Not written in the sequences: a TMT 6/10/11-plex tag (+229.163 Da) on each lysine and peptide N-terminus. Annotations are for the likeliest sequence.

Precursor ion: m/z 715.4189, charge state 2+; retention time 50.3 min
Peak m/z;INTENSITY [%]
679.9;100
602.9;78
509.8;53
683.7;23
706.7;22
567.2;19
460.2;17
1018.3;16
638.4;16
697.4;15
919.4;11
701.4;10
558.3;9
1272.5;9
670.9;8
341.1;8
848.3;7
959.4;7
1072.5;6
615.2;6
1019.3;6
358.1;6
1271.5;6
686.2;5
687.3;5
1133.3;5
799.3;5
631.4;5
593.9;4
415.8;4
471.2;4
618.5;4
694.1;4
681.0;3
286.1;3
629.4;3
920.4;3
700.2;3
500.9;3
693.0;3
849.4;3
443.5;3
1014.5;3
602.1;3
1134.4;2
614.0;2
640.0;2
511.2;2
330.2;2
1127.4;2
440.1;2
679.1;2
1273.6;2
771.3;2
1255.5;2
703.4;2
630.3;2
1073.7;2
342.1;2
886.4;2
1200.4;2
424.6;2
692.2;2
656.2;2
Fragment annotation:
mz,ion
558.3,b3
959.4,y8
1072.5,y9
358.1,b1
686.2,b4
799.3,b5
631.4,y5
471.2,b2
286.1,y2-NH3
1014.5,b7
330.2,a1
1127.4,b8
1255.5,b9
1073.7,y9+i
886.4,b6
Candidate peptides:
- QLSQISQLQR (0.90)
PTMs: only the fixed ones | Molecular formula: C58[13C]4H109N18[15N]O19 | Calculated monoisotopic mass: 1428.8252 Da | Bond coverage: 9 of 9 | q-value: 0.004 | Protein's organism: Homo sapiens | Order taken from the database: none

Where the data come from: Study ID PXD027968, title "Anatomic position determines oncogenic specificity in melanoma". Derived from Homo sapiens. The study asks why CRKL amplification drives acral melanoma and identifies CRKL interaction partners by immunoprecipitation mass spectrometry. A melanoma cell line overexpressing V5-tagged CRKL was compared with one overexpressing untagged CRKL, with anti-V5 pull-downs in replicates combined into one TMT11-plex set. Sample details: strain: WM3918; material: melanoma cells; genotype: CRKL overexpression; extract: anti-V5 immunoprecipitation; multiplexed groups: V5-tagged CRKL bait (6 replicates) and untagged CRKL control (5 replicates). Proteolytic enzyme: trypsin. Instrument = Orbitrap Fusion Lumos; fragmentation = CID. Fragment tolerance: 0.5 m/z.